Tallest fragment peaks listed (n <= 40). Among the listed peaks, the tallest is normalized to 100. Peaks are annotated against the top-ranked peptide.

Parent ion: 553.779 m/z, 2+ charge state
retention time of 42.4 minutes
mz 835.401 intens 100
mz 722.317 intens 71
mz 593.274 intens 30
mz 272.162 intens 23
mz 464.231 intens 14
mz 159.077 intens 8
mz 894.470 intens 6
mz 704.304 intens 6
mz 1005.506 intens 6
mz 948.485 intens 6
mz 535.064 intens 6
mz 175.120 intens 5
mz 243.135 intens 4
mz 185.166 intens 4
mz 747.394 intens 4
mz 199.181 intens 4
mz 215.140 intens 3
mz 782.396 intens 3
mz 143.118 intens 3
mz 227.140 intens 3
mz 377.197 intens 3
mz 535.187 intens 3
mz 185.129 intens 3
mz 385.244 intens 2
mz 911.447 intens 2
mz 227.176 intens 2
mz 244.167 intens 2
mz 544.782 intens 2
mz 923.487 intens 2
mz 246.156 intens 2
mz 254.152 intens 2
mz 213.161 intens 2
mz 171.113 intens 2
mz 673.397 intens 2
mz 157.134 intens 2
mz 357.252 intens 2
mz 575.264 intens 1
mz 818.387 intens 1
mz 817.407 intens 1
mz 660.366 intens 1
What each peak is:
internal GI-28	143.12
b2	159.08
internal GI	171.11
y1	175.12
internal IL-28	199.18
internal LE-28	215.14
internal IL	227.18
internal LE	243.14
a3	244.17
y2	246.16
b3-18	254.15
b3	272.16
a4	357.25
y3	377.20
b4	385.24
y4	464.23
y5-18	575.26
y5	593.27
y6-18	704.30
y6	722.32
y7	835.40
y8	948.49
y9	1005.51
Interpretation: TGILEESMAR
Probability correct: 99%
Formula: C45H79N13O17S | Matched intensity: 87% | Order not fixed by the main ion series: none

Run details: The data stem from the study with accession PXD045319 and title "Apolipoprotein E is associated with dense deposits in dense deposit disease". The material is from Homo sapiens. The sample: material: laser-microdissected glomeruli (FFPE kidney biopsy); clinical group: C3 glomerulonephritis. The peptides result from digestion with trypsin.